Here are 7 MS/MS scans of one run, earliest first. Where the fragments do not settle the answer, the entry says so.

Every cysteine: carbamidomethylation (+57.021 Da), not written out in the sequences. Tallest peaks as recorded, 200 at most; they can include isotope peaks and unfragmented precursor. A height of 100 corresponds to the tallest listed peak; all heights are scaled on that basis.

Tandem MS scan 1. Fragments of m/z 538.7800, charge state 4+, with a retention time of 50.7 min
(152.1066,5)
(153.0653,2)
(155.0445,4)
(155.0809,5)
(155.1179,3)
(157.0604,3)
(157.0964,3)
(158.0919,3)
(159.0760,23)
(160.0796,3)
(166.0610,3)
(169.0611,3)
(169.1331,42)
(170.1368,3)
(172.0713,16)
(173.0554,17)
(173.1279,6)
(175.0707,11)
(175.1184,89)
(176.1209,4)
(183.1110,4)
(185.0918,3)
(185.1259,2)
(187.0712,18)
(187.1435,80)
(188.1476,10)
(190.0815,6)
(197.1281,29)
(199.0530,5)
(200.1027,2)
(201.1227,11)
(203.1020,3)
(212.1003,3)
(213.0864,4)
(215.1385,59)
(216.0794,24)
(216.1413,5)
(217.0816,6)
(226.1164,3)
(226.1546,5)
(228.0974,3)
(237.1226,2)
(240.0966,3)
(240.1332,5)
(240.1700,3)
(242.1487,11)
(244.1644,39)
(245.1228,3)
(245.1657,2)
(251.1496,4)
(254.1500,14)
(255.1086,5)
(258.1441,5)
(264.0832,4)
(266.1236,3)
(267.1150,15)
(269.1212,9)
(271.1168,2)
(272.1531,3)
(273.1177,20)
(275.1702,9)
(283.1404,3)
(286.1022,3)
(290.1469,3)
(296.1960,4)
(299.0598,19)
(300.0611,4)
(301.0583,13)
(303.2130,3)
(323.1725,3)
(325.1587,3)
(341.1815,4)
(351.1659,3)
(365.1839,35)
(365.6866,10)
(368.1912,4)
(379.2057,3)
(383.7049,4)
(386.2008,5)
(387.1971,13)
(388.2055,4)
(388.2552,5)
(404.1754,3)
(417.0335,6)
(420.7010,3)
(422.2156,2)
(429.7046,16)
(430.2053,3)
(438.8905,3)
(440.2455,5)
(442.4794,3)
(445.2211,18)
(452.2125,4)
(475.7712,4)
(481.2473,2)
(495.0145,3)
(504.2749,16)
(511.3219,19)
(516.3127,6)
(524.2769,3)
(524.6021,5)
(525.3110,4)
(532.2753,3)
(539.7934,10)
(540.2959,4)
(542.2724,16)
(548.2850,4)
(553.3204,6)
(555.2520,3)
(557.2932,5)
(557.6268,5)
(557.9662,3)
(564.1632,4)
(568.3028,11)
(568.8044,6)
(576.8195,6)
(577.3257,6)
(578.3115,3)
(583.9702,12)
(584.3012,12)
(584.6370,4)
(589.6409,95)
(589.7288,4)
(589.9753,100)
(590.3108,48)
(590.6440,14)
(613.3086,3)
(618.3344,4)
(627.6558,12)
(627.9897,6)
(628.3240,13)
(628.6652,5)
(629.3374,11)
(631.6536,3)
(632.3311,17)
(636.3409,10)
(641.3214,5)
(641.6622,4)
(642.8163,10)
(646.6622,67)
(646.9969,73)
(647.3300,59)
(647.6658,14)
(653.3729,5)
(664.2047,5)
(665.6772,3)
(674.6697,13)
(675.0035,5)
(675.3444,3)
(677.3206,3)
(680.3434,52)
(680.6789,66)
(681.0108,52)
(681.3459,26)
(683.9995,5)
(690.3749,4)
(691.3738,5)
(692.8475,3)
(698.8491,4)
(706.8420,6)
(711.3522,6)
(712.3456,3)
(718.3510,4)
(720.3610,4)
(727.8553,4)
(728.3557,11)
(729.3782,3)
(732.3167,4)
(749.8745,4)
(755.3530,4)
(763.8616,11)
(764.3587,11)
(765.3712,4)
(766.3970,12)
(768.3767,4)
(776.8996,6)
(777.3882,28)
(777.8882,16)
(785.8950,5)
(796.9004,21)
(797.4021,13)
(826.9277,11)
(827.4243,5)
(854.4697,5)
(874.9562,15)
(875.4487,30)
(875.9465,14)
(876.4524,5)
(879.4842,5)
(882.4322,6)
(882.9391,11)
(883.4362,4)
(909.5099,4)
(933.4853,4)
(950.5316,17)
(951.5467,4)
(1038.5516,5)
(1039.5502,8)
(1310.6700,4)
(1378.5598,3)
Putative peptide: ITGNPVVTNRIEEGERPDR
Estimated confidence: 0.90
Modified residues: none
Mass error: -5.7 ppm
Explained intensity: 62%
Cleavages seen: 12 of 18
Peak identities: y1-NH3+ 158.0919, internal TG 159.0760, internal TG iso1 160.0796, internal EG-H2O 169.0611, internal GN 172.0713, internal VT-CO 173.1279, y1+ 175.1184, y1+ iso1 176.1209, internal VT-H2O 183.1110, internal PD-CO 185.0918, internal EG 187.0712, a2+ 187.1435, a2+ iso1 188.1476, b2-H2O+ 197.1281, internal VT 201.1227, internal NP 212.1003, internal PD 213.0864, b2+ 215.1385, b2+ iso1 216.1413, a3+ 244.1644, a3+ iso1 245.1657, b3-H2O+ 254.1500, internal GNP 269.1212, y4++ 272.1531, y2-NH3+ 273.1177, y2+ 290.1469, internal PVV 296.1960, y6++ 365.1839, y6++ iso1 365.6866, b4-H2O+ 368.1912, b4+ 386.2008, y3+ 387.1971, y7-H2O++ 420.7010, y7++ 429.7046, y7++ iso1 430.2053, y14+++ 557.2932, y14+++ iso1 557.6268, y14+++ iso2 557.9662, y15+++ 589.6409, y15+++ iso1 589.9753, y15+++ iso2 590.3108, y15+++ iso3 590.6440, y16+++ 627.6558, y16+++ iso1 627.9897, y16+++ iso2 628.3240, y17+++ 646.6622, y17+++ iso1 646.9969, y17+++ iso2 647.3300, y17+++ iso3 647.6658, y11-NH3++ 677.3206, y18+++ 680.3434, y18+++ iso1 680.6789, y18+++ iso2 681.0108, y18+++ iso3 681.3459, y6-H2O+ 711.3522, y12-NH3++ 727.8553, y13-H2O++ 776.8996, y13-NH3++ 777.3882, y13-NH3++ iso1 777.8882, y13++ 785.8950, b15-NH3++ 796.9004, b15-NH3++ iso1 797.4021, y15-NH3++ 875.4487, y15-NH3++ iso1 875.9465, y15-NH3++ iso2 876.4524

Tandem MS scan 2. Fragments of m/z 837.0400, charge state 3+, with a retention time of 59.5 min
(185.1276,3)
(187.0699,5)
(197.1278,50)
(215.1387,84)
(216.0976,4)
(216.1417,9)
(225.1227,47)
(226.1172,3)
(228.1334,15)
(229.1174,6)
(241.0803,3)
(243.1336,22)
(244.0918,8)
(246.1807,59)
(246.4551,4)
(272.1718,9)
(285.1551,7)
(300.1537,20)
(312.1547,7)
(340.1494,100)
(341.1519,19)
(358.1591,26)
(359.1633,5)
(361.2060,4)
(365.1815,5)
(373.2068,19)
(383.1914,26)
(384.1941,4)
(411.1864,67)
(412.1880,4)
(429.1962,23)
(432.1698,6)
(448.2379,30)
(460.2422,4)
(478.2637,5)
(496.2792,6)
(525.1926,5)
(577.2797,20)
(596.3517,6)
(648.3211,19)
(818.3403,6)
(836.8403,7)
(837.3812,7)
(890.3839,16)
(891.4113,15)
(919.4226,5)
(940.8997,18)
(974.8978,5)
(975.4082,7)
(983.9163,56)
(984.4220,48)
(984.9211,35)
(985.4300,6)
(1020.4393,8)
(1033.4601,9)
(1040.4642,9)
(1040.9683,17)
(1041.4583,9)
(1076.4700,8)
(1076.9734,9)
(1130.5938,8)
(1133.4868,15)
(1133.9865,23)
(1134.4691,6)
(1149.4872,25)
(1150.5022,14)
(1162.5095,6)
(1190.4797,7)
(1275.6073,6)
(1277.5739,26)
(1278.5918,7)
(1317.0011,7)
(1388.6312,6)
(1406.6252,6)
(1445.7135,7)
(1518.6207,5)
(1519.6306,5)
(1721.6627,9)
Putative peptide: ELDAISTN(deam)EEEKEENEAESDVK
Estimated confidence: 0.70
Runners-up: ELDAISTNEEEKEENEAESDVK via the M+1 peak - 0.30
A deamidated peptide is hard to tell from a heavier isotope of the unmodified one.
Peak identities under the best match: internal AI 185.1276, internal DA 187.0699, a2+ 215.1387, internal EN-CO 216.0976, a2+ iso1 216.1417, b2-H2O+ 225.1227, internal LD 229.1174, b2+ 243.1336, internal EN 244.0918, y2+ 246.1807, internal LDA 300.1537, b3-H2O+ 340.1494, b3-H2O+ iso1 341.1519, b3+ 358.1591, b3+ iso1 359.1633, y3+ 361.2060, internal AIST 373.2068, b4-H2O+ 411.1864, b4-H2O+ iso1 412.1880, b4+ 429.1962, y4+ 448.2379, y5+ 577.2797, y6+ 648.3211, y15++ 890.3839, y8+ 891.4113, y16++ 940.8997, y17-H2O++ 975.4082, y9+ 1020.4393, y18++ 1040.9683, y19++ 1076.4700, y19++ iso1 1076.9734, y20++ 1133.9865, y10+ 1149.4872, y11+ 1277.5739, y12-H2O+ 1388.6312, y12+ 1406.6252, y13-NH3+ 1518.6207, y13-NH3+ iso1 1519.6306

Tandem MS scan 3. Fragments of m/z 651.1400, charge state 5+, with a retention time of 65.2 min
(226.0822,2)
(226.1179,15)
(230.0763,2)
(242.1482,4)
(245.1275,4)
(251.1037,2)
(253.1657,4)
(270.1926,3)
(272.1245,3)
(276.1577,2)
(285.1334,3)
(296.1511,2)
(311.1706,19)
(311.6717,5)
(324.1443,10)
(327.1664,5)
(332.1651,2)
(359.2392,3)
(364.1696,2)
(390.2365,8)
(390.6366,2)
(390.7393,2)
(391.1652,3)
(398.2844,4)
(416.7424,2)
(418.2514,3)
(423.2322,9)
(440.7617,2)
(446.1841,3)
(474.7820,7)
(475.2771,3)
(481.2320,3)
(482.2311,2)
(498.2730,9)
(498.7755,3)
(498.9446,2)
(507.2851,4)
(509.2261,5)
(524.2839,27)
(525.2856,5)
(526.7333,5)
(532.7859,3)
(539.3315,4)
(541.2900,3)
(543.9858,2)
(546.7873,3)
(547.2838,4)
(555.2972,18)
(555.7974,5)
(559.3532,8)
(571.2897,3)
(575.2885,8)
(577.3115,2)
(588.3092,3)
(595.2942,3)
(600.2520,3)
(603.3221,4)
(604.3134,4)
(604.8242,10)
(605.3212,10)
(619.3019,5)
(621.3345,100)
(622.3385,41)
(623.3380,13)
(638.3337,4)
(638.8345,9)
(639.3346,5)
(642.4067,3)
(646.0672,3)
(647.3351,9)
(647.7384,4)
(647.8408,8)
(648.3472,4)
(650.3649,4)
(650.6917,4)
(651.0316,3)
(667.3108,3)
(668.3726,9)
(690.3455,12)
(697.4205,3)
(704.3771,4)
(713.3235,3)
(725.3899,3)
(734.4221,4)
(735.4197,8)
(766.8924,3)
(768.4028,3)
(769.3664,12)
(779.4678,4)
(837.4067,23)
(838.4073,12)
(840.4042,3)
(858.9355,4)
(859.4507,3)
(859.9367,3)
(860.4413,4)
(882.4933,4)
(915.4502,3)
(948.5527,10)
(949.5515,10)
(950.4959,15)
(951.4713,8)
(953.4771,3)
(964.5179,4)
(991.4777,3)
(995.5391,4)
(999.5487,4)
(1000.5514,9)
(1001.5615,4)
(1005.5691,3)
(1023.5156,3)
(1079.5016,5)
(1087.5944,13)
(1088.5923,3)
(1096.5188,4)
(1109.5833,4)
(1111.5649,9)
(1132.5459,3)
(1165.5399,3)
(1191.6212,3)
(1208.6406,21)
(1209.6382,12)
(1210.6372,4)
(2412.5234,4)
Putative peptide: IRKPFHTDNPSIQGQWHPFTNKPTTFR via the M+1 peak
Estimated confidence: 0.90
Modified residues: none
Explained intensity: 55%
Cleavages seen: 16 of 26
Peak identities: internal DN 230.0763, internal IQ 242.1482, internal PF 245.1275, b2-NH3+ 253.1657, b2+ 270.1926, internal FH 285.1334, internal WH-CO 296.1511, y5++ 311.1706, y5++ iso1 311.6717, internal WH 324.1443, b6++ 390.2365, b6++ iso1 390.7393, b3+ 398.2844, y3+ 423.2322, b7++ 440.7617, b8++ 498.2730, b8++ iso1 498.7755, internal GQWH 509.2261, y4+ 524.2839, y4+ iso1 525.2856, b9-NH3++ 546.7873, y9-H2O++ 547.2838, b9++ 555.2972, b9++ iso1 555.7974, internal PFTNK 588.3092, y5-H2O+ 603.3221, y5-NH3+ 604.3134, y10++ 604.8242, y10++ iso1 605.3212, y5+ 621.3345, y5+ iso1 622.3385, y5+ iso2 623.3380, b11-H2O++ 638.3337, b11-NH3++ 638.8345, b11-NH3++ iso1 639.3346, b5+ 642.4067, b11++ 647.3351, b11++ iso1 647.8408, b11++ iso2 648.3472, b6+ 779.4678, y14++ 858.9355, b15++ 860.4413, b16++ 953.4771, y8+ 964.5179, b8+ 995.5391, b9+ 1109.5833, y10-NH3+ 1191.6212, y10+ 1208.6406, y10+ iso1 1209.6382, y10+ iso2 1210.6372

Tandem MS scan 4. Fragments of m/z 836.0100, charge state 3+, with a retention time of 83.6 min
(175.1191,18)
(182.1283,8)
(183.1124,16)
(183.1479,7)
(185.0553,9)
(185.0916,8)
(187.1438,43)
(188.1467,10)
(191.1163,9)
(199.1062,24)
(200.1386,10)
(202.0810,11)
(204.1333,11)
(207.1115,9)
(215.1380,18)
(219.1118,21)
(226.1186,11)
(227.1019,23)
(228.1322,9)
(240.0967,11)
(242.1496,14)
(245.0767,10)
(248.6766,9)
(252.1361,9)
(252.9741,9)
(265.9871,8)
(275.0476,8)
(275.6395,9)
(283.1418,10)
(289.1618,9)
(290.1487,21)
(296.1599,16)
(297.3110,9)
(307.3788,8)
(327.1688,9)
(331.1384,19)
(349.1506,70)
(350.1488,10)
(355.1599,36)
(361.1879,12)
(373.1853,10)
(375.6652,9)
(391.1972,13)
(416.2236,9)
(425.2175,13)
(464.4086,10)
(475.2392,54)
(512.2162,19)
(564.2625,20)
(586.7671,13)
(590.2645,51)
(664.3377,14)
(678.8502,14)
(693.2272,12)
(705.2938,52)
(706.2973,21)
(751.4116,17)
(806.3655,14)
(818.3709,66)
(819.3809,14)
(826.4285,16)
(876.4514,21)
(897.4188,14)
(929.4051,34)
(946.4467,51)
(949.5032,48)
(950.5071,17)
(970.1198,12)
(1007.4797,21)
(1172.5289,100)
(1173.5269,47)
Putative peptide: NSFYMGTCQDEPEQLDDWNR via the M+1 peak
Estimated confidence: 0.90
Modified residues: only the fixed ones
Explained intensity: 54%
Cleavages seen: 11 of 19
Peak identities: y1+ 175.1191, b2-NH3+ 185.0553, internal EP-CO 199.1062, b2+ 202.0810, internal EP 227.1019, internal QL 242.1496, internal DE 245.0767, y2+ 289.1618, b3-H2O+ 331.1384, b3+ 349.1506, internal PEQ 355.1599, y3+ 475.2392, b4+ 512.2162, y9++ 586.7671, y4+ 590.2645, y5+ 705.2938, y5+ iso1 706.2973, y6+ 818.3709, y6+ iso1 819.3809, y7-NH3+ 929.4051, y7+ 946.4467, y9+ 1172.5289, y9+ iso1 1173.5269

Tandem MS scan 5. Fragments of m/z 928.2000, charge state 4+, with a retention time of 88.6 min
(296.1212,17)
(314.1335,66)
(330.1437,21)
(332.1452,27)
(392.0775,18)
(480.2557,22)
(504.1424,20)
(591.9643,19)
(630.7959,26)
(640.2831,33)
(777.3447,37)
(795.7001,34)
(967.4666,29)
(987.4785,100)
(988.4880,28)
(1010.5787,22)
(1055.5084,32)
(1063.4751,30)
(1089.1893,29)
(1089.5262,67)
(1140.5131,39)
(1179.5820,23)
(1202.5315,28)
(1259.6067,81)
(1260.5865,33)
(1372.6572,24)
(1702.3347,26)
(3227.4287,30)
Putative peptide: TTELTALLNRPNPPDVNCSDQLGN(deam)TPLHCAAYR
Estimated confidence: 0.15
Runners-up: TTELTALLN(deam)RPNPPDVNCSDQLGNTPLHCAAYR - 0.15; TTELTALLNRPNPPDVN(deam)CSDQLGNTPLHCAAYR - 0.15; TTELTALLNRPNPPDVNCSDQLGNTPLHCAAYR via the M+1 peak - 0.15
Peak identities under the best match: b3-H2O+ 314.1335, b3+ 332.1452, y4+ 480.2557, y11++ 630.7959, y5+ 640.2831, y6+ 777.3447, y8+ 987.4785, y8+ iso1 988.4880, y28+++ 1055.5084, y29+++ 1089.1893, y29+++ iso1 1089.5262, y11+ 1260.5865

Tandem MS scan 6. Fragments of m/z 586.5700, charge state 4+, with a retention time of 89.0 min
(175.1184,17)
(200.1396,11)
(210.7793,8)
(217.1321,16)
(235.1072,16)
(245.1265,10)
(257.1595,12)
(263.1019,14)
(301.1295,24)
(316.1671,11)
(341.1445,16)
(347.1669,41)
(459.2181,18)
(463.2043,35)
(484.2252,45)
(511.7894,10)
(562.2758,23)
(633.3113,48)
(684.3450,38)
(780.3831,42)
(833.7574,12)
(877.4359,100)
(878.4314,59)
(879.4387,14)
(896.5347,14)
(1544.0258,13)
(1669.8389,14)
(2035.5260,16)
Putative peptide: AKEEITKVPENLLPFAVQCR via the M+1 peak
Estimated confidence: 0.90
Modified residues: only the fixed ones
Explained intensity: 58%
Cleavages seen: 7 of 19
Peak identities: y1+ 175.1184, b2+ 200.1396, internal PF-CO 217.1321, internal PF 245.1265, internal PFA 316.1671, internal PEN 341.1445, y3+ 463.2043, y4+ 562.2758, y5+ 633.3113, y6+ 780.3831, y7+ 877.4359, y7+ iso1 878.4314, y7+ iso2 879.4387

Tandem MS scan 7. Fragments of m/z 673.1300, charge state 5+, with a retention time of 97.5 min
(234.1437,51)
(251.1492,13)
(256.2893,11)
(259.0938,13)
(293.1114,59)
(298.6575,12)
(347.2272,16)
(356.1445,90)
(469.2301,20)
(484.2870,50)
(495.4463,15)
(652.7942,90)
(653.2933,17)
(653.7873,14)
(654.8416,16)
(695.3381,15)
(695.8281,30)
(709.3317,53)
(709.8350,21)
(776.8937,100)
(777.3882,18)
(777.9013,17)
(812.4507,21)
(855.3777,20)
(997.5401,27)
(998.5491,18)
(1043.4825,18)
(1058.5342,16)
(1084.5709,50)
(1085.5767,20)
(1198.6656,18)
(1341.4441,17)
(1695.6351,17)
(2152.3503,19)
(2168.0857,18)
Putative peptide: KMGEDMHTIGFGIYEVPEELSGQTNIHLSK via the M+1 peak
Estimated confidence: 0.90
Modified residues: none
Explained intensity: 77%
Cleavages seen: 10 of 29
Peak identities: y2+ 234.1437, internal IH 251.1492, internal EE 259.0938, internal YE 293.1114, y3+ 347.2272, internal PEE 356.1445, internal PEEL 469.2301, y4+ 484.2870, b12++ 652.7942, b12++ iso1 653.2933, y12-H2O++ 654.8416, b13++ 709.3317, b13++ iso1 709.8350, y14++ 776.8937, y14++ iso1 777.3882, y7+ 812.4507, b15++ 855.3777, y9+ 997.5401, y9+ iso1 998.5491, y10+ 1084.5709, y10+ iso1 1085.5767

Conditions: Species sampled: Homo sapiens. Experimental condition: material: cultured cells; fraction: HILIC fraction 13. Proteolysis was carried out with trypsin. The fragments were produced by HCD.